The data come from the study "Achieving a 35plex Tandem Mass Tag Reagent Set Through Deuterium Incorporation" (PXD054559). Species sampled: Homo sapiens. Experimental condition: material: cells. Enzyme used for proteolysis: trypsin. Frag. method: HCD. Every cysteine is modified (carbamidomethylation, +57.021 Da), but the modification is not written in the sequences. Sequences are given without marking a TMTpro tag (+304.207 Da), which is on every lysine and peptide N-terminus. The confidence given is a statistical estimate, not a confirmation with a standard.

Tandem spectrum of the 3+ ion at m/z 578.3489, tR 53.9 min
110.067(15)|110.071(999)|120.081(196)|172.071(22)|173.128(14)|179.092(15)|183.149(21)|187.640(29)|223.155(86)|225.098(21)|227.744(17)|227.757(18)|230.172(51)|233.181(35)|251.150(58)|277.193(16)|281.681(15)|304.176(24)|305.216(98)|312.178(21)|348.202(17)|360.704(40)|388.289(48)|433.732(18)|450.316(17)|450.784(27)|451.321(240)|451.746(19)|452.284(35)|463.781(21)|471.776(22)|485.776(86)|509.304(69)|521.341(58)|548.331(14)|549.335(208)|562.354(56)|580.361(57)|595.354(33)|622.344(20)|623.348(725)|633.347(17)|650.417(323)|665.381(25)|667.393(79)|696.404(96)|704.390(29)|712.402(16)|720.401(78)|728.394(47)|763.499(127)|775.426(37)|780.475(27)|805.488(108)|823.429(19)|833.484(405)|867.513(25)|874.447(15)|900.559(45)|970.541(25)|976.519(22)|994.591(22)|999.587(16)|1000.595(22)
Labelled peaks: 451.321 = y1 +K | 650.417 = y3 +AQ | 763.499 = y4 +I | 900.559 = y5 +H | 450.784 = y5(2+) | 452.284 = b1 +F | 509.304 = b2 +G | 623.348 = b3 +N | 720.401 = b4 +P | 833.484 = b5 +L | 970.541 = b6 +H | 485.776 = b6(2+) | 562.354 = y2-NH3 | 281.681 = y2-NH3(2+) | 633.347 = b9-NH3(2+) | 595.354 = a3 | 805.488 = a5 | 172.071 = int(GN) | 223.155 = int(LH-CO) | 251.150 = int(LH) | 348.202 = int(PLH) | 110.071 = Imm-H | 120.081 = Imm-F | 305.216 = intact tag
Ranked matches:
1) FGNPLHIAQK - almost certain
Modifications: only the fixed ones; Calculated monoisotopic mass: 1732.0281 Da; Mass error: -1.9 ppm; Share of listed intensity explained: 74%; Bond coverage: 8 of 9; Species: Homo sapiens; Precursor neutral mass: 1732.025 Da; Stretches of unproven order: A8-Q9